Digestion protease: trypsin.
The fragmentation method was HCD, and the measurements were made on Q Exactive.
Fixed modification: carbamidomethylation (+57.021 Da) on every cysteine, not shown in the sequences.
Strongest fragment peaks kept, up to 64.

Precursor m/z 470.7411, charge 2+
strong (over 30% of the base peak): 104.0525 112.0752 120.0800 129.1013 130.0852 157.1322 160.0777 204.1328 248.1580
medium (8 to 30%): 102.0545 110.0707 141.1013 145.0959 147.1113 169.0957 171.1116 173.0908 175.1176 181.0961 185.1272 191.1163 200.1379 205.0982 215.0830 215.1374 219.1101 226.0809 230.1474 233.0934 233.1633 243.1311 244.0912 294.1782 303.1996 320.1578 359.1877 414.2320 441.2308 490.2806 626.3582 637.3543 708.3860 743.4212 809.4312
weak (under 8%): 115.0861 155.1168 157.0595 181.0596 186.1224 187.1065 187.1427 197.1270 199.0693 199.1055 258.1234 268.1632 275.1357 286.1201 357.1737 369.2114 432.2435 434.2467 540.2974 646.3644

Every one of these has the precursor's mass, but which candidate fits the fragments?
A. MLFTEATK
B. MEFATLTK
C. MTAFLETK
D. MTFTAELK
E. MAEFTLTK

Answer: C
The b and y ion matches total 3 for A, 3 for B, 7 for C, 4 for D and 3 for E.

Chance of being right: 99%
Peak assignments: {"E immonium": 102.0545, "M immonium": 104.0525, "F immonium": 120.0800, "y1-H2O": 129.1013, "y1-NH3": 130.0852, "y1": 147.1113, "a2": 205.0982, "b2-H2O": 215.0830, "y2-H2O": 230.1474, "b2": 233.0934, "y2": 248.1580, "b3-H2O": 286.1201, "internal TAF": 320.1578, "y3-H2O": 359.1877, "y4": 490.2806, "y5": 637.3543, "y6": 708.3860, "y7": 809.4312}